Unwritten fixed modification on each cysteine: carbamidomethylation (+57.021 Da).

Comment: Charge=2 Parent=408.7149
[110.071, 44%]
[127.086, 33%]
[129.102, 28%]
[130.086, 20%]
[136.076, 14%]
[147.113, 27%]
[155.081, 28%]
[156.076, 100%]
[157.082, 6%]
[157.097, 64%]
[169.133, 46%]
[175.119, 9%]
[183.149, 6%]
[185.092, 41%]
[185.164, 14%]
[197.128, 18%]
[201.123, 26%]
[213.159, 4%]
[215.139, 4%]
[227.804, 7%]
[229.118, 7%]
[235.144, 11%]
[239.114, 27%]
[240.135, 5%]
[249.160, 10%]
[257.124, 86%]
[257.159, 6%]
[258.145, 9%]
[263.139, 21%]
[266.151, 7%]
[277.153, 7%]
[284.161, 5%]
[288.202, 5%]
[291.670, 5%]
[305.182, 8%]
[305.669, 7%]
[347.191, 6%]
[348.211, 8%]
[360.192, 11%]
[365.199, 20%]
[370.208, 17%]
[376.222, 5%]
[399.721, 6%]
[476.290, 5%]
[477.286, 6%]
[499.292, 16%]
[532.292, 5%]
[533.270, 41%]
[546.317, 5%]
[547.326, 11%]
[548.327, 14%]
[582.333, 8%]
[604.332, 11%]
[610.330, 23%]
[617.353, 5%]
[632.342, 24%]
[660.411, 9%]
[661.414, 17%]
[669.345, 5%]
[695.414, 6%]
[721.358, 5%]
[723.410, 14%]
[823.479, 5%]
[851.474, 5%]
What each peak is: y1 156.076, y2 257.124, a2 157.097, int(PV-CO) 169.133, imm. H 110.071, y4 533.270, b2 185.092, y2-H2O 239.114, y5 632.342, int(VY) 263.139, y6(2+) 365.199, int(PV) 197.128, y3 370.208, imm. Y 136.076, int(PVY) 360.192, int(VY-CO) 235.144, int(YI-CO) 249.160, b3-H2O 266.151, int(YI) 277.153, y1 isotope 157.082, b3 284.161, int(VYI) 376.222, int(IT) 215.139
Rank 1: SPVYITH, 99%
PTMs: none
Elemental formula: C38H57N9O11
Calculated monoisotopic mass: 815.4178 Da
Error: -3.1 ppm
Intensity explained: 58%
Observed mass: 815.415 Da

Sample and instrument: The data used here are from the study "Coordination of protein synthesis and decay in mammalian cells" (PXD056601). Organism(s): Mus musculus. The study asks how changes in global protein synthesis rates alter protein degradation and dilution rates in mammalian cells. It combines live-cell imaging and modelling with label-free proteomics of mouse fibroblasts (NIH/3T3) and mouse embryonic stem cells (CGR8) treated with cycloheximide or DMSO vehicle. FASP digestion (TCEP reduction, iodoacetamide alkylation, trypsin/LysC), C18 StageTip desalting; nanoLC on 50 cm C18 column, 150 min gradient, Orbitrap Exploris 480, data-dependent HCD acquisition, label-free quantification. Cleavage enzyme: trypsin. Instrument = Orbitrap Exploris 480; fragmentation = HCD.